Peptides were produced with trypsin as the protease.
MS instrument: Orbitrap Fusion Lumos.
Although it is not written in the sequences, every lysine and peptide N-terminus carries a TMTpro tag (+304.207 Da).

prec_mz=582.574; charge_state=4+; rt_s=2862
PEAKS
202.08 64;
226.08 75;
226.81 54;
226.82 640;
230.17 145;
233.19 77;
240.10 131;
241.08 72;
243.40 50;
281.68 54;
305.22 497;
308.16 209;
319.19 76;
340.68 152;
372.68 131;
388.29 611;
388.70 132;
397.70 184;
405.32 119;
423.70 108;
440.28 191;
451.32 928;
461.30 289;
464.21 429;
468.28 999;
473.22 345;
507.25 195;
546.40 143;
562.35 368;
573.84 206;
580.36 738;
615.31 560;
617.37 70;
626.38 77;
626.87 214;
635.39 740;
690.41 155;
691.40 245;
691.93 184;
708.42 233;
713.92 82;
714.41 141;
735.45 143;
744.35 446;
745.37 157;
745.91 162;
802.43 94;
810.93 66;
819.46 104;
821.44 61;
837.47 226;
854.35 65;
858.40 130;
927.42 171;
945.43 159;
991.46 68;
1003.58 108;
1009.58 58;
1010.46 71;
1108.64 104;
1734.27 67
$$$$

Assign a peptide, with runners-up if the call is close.
YM(+15.99)ENSLKEQEK (99%)

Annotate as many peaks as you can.
y1 451.32 | y2 580.36 | y3 708.42 | y4 837.47 | y5++ 635.39 | y6++ 691.93 | y7++ 735.45 | b1 468.28 | b2 615.31 | b3 744.35 | b4 858.40 | b5 945.43 | b7++ 745.91 | y2-H2O 562.35 | y2-H2O++ 281.68 | y3-H2O 690.41 | y3-NH3 691.40 | y4-H2O 819.46 | y5-H2O++ 626.38 | y5-NH3++ 626.87 | b5-H2O 927.42 | a1 440.28 | NS internal 202.08 | LK internal 546.40 | cleaved tag 305.22

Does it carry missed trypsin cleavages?
1 (after K7).

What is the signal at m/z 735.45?
Identity of m/z 735.45: y7++ - the last 7 residues (SLKEQEK), charge 2+.

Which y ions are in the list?
y1, y2, y3, y4, y5, y6 and y7.